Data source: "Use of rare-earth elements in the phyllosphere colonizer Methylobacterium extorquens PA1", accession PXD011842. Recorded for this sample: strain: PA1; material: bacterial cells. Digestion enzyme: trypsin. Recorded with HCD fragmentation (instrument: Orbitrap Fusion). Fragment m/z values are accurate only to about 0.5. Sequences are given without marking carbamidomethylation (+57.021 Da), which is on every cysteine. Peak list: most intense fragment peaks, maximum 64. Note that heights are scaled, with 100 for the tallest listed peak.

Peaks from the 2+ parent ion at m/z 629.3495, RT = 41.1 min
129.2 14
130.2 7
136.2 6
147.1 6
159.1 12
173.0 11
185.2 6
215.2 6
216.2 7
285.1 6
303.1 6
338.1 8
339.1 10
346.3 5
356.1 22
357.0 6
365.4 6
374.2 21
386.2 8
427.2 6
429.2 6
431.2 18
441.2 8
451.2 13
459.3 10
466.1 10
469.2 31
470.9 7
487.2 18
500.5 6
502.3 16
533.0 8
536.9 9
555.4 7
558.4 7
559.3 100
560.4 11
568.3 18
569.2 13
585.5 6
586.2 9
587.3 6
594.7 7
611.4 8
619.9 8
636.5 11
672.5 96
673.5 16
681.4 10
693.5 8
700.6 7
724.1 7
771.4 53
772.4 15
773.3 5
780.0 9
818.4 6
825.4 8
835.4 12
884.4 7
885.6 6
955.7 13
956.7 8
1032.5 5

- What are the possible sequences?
  TGGSALVLGAGGAAR - very strong, 99%

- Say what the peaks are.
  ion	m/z
y5	431.2
y6	502.3
y7	559.3
y8	672.5
y9	771.4
y9^2	386.2
y11	955.7
b2	159.1
b3	216.2
b4	303.1
b6	487.2
b7	586.2
b4-H2O	285.1
b6-H2O	469.2
b7-H2O	568.3
b8-H2O	681.4
a5	346.3
a6	459.3
b5-H2O or y4-H2O	356.1
b5 or y4	374.2
y7 isotope	560.4
y8 isotope	673.5
y9 isotope	772.4
y11 isotope	956.7